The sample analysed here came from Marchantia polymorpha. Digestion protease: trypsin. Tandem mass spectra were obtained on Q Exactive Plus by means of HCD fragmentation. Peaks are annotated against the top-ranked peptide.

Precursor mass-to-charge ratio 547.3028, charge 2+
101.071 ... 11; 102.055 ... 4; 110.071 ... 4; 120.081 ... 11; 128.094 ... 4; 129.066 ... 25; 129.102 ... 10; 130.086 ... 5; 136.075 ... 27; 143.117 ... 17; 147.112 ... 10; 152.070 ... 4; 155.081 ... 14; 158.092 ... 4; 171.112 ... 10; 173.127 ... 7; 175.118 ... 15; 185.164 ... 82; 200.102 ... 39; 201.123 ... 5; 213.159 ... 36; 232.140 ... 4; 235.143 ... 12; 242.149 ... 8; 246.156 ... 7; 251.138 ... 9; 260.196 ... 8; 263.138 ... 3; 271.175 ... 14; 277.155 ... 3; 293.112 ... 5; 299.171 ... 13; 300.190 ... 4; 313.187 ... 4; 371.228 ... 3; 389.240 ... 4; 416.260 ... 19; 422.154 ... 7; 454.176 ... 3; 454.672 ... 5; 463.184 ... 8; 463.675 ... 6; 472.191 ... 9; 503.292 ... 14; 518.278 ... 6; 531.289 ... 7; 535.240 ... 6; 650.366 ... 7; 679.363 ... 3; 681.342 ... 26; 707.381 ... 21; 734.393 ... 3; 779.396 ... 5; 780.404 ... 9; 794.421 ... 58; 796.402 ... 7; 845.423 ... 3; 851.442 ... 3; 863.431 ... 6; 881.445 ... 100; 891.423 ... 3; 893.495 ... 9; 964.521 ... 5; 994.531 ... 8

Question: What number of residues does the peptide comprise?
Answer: The peptide has 11 residues.

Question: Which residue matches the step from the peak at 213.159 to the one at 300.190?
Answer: The residue mass of serine (S) is 87.032, which matches the gap of 87.031.

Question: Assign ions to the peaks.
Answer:
mz,ion
175.118,y1 +R
232.140,y2 +G
416.260,y4 +AL
503.292,y5 +S
650.366,y6 +F
707.381,y7 +G
794.421,y8 +S
881.445,y9 +S
994.531,y10 +L
213.159,b2 +VL
300.190,b3 +S
158.092,y1-NH3
863.431,y9-H2O
185.164,a2
143.117,internal LG-CO
171.112,internal LG
173.127,internal LS-CO
201.123,internal LS
242.149,internal ALG
120.081,imm. F

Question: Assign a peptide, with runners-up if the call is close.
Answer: VLSSGFSALGR
Match confidence: confident, 99%
Alternative assignments: n/a

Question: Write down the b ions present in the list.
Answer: b2 and b3.

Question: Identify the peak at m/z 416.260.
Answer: The signal at m/z 416.260 is annotated y4: the last 4 residues (ALGR), charge 1+.